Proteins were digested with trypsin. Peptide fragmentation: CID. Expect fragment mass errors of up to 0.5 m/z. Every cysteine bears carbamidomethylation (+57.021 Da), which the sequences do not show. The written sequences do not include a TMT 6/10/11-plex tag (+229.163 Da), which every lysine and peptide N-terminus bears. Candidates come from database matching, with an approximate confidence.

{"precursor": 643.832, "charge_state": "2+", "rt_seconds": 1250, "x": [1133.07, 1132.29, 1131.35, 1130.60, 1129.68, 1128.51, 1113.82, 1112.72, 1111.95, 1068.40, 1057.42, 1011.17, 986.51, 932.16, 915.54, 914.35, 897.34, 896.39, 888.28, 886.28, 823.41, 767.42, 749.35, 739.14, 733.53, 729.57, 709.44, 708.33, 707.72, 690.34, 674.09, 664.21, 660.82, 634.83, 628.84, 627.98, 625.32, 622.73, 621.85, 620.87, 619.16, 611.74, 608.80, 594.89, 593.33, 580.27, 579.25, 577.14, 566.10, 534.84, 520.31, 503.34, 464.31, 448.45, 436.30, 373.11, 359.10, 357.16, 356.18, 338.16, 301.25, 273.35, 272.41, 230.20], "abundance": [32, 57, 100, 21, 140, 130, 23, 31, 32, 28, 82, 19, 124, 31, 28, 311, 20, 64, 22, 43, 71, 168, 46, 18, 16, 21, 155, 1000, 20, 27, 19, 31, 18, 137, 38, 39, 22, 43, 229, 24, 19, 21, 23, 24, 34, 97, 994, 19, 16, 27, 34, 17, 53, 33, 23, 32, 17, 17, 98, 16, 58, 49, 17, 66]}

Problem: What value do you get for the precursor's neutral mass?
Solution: Neutral mass: 1285.649 Da; formula: (m/z − 1.00728) × 2.

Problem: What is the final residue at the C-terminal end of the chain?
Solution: It is arginine (R).

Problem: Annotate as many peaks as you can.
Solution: 373.11 = y(3) | 520.31 = y(4) | 708.33 = y(6) | 823.41 = y(7) | 986.51 = y(8) | 301.25 = b(1) | 464.31 = b(2) | 579.25 = b(3) | 767.42 = b(5) | 914.35 = b(6) | 356.18 = y(3)-NH3 | 690.34 = y(6)-H2O | 749.35 = b(5)-H2O | 896.39 = b(6)-H2O | 273.35 = a(1) | 436.30 = a(2) | 634.83 = parent-H2O 2+ | 357.16 = y(3)-NH3 isotope | 580.27 = b(3) isotope | 709.44 = y(6) isotope | 897.34 = b(6)-H2O isotope | 915.54 = b(6) isotope

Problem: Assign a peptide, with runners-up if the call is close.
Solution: AYDSTFPTR
Probability correct: 0.99

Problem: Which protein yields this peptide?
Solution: Cytosolic purine 5'-nucleotidase (NT5C2, P49902, Homo sapiens), residues 90 to 98 (other genes whose proteins hold it: 1).

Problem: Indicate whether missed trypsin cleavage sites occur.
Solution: No missed cleavages.